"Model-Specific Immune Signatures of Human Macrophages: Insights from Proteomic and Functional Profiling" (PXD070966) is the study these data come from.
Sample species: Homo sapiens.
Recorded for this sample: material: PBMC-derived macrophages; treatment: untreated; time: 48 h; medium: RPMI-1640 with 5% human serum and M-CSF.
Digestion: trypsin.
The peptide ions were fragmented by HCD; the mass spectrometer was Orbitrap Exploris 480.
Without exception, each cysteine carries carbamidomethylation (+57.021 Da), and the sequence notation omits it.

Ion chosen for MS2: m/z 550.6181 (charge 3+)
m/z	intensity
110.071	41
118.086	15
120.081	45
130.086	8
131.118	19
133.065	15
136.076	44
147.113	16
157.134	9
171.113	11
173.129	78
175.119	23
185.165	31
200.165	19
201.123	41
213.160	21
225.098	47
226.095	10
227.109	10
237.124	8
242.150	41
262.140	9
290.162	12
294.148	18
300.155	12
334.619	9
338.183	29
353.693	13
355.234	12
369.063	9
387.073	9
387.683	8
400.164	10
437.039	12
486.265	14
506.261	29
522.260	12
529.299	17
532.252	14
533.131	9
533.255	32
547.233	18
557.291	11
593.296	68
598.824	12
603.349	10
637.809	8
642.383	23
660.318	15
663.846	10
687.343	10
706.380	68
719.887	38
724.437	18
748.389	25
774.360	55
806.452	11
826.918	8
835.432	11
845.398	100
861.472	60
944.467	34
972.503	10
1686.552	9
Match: HM[+31.9898]VFLGGAVLADIM[+15.9949]K (confidence 0.85) or something else (confidence 0.15)
Modifications: dioxidation on M2 and oxidation on M14
Calculated mass: 1648.8317 Da
Backbone bonds with an ion: 10 of 14
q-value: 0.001
From protein: Actin-related protein 2 (ACTR2, P61160)
Protein positions: 352-366
Protein's organism: Homo sapiens
Measured neutral mass: 1648.832 Da
Ion assignments:
* 110.071 = Imm-H
* 120.081 = Imm-F
* 130.086 = y1-NH3
* 147.113 = y1
* 294.148 = y2
* 300.155 = internal LAD
* 353.693 = y6^2+
* 355.234 = internal AVLA
* 387.683 = b7^2+
* 400.164 = b3
* 522.260 = y4
* 529.299 = y5-CH4SO
* 547.233 = b4
* 593.296 = y5
* 642.383 = y6-CH4SO
* 660.318 = b5
* 706.380 = y6
* 774.360 = b7
* 845.398 = b8
* 944.467 = b9